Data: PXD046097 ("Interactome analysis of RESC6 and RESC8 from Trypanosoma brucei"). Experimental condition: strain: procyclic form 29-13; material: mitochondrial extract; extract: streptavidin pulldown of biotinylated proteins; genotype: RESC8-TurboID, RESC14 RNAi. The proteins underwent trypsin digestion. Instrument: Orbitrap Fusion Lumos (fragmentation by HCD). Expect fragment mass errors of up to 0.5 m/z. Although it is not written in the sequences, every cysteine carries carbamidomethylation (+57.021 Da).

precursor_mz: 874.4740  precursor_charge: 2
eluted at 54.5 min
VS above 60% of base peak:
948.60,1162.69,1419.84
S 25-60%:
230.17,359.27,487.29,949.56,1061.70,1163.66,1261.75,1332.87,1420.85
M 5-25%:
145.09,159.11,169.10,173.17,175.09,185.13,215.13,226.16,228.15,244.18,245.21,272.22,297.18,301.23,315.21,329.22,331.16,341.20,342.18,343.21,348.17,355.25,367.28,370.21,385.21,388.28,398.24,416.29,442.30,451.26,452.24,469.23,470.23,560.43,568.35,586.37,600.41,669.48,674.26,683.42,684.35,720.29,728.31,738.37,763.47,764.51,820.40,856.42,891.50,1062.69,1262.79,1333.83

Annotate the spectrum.
  175.09 y1 +R
  359.27 y3 +PS
  600.41 y5 +LQ
  763.47 y6 +Y
  891.50 y7 +Q
  948.60 y8 +G
  1061.70 y9 +L
  1162.69 y10 +T
  1261.75 y11 +V
  1332.87 y12 +A
  1419.84 y13 +S
  173.17 b2 +TA
  230.17 b3 +G
  329.22 b4 +V
  416.29 b5 +S
  586.37 b7 +AV
  244.18 y2-H2O
  341.20 y3-H2O
  342.18 y3-NH3
  398.24 b5-H2O
  568.35 b7-H2O
  669.48 b8-H2O
  145.09 a2
  301.23 a4
  388.28 a5
  469.23 b6-H2O or y4-H2O
  487.29 y4 or b6
  764.51 y6 M+1
  949.56 y8 M+1
  1062.69 y9 M+1
  1163.66 y10 M+1
  1262.79 y11 M+1
  1333.83 y12 M+1
  1420.85 y13 M+1

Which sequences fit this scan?
TAGVSAVTLGQYLQPSR - 0.99